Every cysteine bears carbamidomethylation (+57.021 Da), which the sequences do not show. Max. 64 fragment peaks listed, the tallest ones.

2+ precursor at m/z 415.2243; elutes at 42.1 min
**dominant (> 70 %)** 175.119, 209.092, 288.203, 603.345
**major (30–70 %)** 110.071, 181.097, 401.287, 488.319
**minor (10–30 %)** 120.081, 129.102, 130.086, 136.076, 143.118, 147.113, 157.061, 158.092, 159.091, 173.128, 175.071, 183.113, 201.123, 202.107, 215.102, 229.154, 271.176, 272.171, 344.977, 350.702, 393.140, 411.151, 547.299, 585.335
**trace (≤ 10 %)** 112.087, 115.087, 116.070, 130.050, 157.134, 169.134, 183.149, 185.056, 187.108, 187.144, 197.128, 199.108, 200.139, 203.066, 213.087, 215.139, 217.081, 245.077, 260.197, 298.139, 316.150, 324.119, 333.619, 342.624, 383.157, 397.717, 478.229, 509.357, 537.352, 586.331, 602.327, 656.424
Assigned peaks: 175.119 [y1 +R], 288.203 [y2 +L], 401.287 [y3 +I], 488.319 [y4 +S], 603.345 [y5 +D], 350.702 [y6^2 +P], 158.092 [y1-17], 271.176 [y2-17], 585.335 [y5-18], 209.092 [b2-18], 324.119 [b3-18], 411.151 [b4-18], 199.108 [a2], 173.128 [int. SI-28], 175.071 [int. DS-28], 183.113 [int. SI-18], 185.056 [int. DS-18], 201.123 [int. SI], 203.066 [int. DS], 213.087 [int. PD], 298.139 [int. DSI-18], 316.150 [int. DSI], 112.087 [imm. R-17]
Potential peptides:
1) EPDSILR (0.99)
Theoretical neutral mass: 828.4341 Da | Mass error: -0.1 ppm | From protein: Aspartate aminotransferase, cytoplasmic (GOT1, P33097) | Position in protein: 277-283 | Species: Bos taurus | Observed mass: 828.434 Da | Residues the ladder does not order: none

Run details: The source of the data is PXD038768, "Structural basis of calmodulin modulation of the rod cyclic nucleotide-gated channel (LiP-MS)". The sample under study is from Bos taurus. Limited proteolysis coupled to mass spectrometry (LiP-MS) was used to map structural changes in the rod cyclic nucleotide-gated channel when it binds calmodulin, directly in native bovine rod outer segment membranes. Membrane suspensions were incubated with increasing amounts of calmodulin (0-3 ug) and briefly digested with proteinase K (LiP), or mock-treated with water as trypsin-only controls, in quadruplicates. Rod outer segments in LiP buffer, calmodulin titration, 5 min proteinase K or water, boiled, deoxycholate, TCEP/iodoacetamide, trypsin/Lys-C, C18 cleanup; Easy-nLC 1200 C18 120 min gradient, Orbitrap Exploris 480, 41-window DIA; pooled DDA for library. Sample details: material: rod outer segment membranes. Protein digestion was performed with trypsin. Precursors were fragmented using HCD; instrument: Orbitrap Exploris 480.